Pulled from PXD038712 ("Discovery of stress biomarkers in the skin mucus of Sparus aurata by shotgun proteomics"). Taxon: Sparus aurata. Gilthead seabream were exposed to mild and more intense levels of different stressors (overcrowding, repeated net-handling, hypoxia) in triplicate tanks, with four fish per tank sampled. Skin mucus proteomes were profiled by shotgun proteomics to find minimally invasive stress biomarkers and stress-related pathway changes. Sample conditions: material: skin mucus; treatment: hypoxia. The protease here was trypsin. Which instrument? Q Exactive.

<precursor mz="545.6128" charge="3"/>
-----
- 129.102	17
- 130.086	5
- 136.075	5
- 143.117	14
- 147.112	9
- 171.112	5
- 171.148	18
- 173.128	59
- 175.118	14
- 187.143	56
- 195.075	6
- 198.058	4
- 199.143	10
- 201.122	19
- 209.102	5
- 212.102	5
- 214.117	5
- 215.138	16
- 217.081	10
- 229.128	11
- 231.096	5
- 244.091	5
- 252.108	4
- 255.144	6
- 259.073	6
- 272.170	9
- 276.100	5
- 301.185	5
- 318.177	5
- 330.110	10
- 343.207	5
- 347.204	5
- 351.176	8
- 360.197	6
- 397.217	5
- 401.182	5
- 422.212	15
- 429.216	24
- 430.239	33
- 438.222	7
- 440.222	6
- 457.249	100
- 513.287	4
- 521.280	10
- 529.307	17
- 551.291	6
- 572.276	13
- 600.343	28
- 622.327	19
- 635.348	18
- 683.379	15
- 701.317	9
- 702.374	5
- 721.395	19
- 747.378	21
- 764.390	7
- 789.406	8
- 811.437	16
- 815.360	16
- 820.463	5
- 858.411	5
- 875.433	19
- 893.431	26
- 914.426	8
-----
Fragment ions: y1 (175.118) | y3 (360.197) | y4 (457.249) | y4++ (229.128) | y5 (572.276) | y6 (701.317) | y7 (815.360) | y8 (914.426) | b2 (201.122) | b5 (551.291) | b6 (622.327) | b7 (721.395) | b8 (820.463) | y4-NH3 (440.222) | a2 (173.128) | internal-VNH (351.176) | internal-VNHA (422.212)
Best match: SIVNHAVVNEDPNAR
Probability correct: 99%
Not ruled out: none close
PTMs: none | Elemental formula: C68H111N23O24 | Calculated monoisotopic mass: 1633.8172 Da | Precursor mass error: -0.4 ppm | Share of listed intensity explained: 39% | Neutral mass: 1633.817 Da | Order not fixed by the main ion series: S1-I2, V3-H5, N13-A14
Probably mixed in: TLQM[Oxidation]AVSAPR (2+), giving b2 (215.138) | y2 (272.170) | y3 (343.207) | y4 (430.239) | y5 (529.307) | y6 (600.343) | y7 (747.378) | y8 (875.433)